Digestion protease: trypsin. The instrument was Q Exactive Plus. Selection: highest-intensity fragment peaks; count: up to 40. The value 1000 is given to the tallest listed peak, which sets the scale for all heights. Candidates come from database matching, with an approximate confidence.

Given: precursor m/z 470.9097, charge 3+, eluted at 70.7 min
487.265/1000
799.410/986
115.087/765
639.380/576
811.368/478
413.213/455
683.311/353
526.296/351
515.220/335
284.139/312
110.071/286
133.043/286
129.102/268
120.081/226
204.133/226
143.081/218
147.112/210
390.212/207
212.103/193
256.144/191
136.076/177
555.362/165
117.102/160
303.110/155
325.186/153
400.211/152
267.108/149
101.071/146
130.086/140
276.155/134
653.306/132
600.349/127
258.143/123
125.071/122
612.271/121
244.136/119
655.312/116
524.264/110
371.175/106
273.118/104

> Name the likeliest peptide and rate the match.
* NERDPAQIPWGK, 0.99

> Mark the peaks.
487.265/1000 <y_4>
799.410/986 <unknown>
115.087/765 <unknown>
639.380/576 <unknown>
811.368/478 <b_7>
413.213/455 <unknown>
683.311/353 <b_6>
526.296/351 <unknown>
515.220/335 <b_4>
284.139/312 <unknown>
110.071/286 <unknown>
133.043/286 <unknown>
129.102/268 <y_1-H2O>
120.081/226 <unknown>
204.133/226 <y_2>
143.081/218 <unknown>
147.112/210 <y_1>
390.212/207 <y_3>
212.103/193 <unknown>
256.144/191 <unknown>
136.076/177 <unknown>
555.362/165 <unknown>
117.102/160 <unknown>
303.110/155 <unknown>
325.186/153 <unknown>
400.211/152 <unknown>
267.108/149 <unknown>
101.071/146 <Imm-Q>
130.086/140 <y_1-NH3>
276.155/134 <unknown>
653.306/132 <unknown>
600.349/127 <y_5>
258.143/123 <unknown>
125.071/122 <unknown>
612.271/121 <b_5>
244.136/119 <y_4++>
655.312/116 <a_6>
524.264/110 <unknown>
371.175/106 <unknown>
273.118/104 <unknown>

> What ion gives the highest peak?
You are looking at y_4 at m/z 487.265, which corresponds to the last 4 residues (PWGK), charge 1+.